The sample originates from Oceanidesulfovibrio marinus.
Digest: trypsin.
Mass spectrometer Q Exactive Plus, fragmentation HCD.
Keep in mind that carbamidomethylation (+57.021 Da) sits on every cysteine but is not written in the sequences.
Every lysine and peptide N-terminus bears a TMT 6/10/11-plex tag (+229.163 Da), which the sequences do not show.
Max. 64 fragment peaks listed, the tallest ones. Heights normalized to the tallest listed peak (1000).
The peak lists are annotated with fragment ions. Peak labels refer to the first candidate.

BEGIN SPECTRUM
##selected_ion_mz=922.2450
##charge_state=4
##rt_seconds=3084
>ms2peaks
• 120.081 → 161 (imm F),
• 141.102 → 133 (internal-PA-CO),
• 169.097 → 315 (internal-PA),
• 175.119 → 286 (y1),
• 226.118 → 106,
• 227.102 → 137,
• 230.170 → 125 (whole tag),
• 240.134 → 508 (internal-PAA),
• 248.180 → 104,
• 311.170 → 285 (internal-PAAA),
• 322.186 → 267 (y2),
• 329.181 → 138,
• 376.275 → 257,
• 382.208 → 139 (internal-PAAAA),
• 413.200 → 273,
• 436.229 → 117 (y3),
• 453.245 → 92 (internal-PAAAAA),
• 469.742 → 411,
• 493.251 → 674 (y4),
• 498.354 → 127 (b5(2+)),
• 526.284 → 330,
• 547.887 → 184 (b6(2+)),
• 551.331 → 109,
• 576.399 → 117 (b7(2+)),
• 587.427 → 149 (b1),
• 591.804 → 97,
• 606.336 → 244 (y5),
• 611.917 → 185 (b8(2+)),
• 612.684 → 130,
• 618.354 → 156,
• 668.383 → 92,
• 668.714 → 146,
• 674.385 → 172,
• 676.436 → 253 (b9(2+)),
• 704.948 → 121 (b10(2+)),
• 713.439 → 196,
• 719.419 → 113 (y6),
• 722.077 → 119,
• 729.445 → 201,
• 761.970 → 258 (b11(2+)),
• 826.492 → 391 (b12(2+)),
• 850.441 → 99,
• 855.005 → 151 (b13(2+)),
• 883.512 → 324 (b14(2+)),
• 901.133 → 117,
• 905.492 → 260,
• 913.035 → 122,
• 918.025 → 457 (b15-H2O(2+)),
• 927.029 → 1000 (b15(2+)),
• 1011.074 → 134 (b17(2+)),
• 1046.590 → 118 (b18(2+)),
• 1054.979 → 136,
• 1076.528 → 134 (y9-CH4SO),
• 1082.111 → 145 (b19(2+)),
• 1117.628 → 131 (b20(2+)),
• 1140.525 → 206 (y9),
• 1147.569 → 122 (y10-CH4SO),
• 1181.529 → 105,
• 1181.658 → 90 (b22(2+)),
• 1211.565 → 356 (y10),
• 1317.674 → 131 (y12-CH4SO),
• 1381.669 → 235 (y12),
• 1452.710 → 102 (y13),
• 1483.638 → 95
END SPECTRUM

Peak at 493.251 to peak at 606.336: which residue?
The residue matching the gap of 113.085 is leucine or isoleucine (L/I), residue mass 113.084.

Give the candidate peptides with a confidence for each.
1. KPLVVVGAEGNEGGSPAAAAAGIACNM[+15.9949]LLGNFR 99%